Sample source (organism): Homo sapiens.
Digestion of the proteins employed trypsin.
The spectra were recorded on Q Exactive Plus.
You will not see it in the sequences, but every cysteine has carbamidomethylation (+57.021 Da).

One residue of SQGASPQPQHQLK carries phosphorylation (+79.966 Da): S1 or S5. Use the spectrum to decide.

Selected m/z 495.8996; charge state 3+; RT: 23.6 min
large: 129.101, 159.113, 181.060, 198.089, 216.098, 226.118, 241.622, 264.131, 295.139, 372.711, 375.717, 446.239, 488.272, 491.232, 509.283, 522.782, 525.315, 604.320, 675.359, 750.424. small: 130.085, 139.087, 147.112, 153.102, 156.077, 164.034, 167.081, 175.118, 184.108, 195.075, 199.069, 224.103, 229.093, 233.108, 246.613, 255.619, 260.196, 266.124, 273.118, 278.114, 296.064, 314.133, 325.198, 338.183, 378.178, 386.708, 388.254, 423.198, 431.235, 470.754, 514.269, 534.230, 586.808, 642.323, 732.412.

The site that agrees with b2+ at 216.098 and b3+ at 273.118 is S5 and not S1. Position of the modification: S5. Written out: SQGAS[Phospho]PQPQHQLK.

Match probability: 99%
Peak labels:
| m/z | ion |
|---|---|
| 147.112 | y1+ |
| 260.196 | y2+ |
| 388.254 | y3+ |
| 525.315 | y4+ |
| 750.424 | y6+ |
| 375.717 | y6++ |
| 488.272 | y8++ |
| 216.098 | b2+ |
| 273.118 | b3+ |
| 129.101 | y1-H2O+ |
| 130.085 | y1-NH3+ |
| 431.235 | y7-NH3++ |
| 522.782 | y9-H3PO4++ |
| 586.808 | y11-H3PO4++ |
| 198.089 | b2-H2O+ |
| 199.069 | b2-NH3+ |
| 226.118 | int(PQ) |
| 266.124 | int(QH) |
| 296.064 | int(GAS[Phospho]) |
| 491.232 | int(QPQH) |
| 604.320 | int(PQHQL) |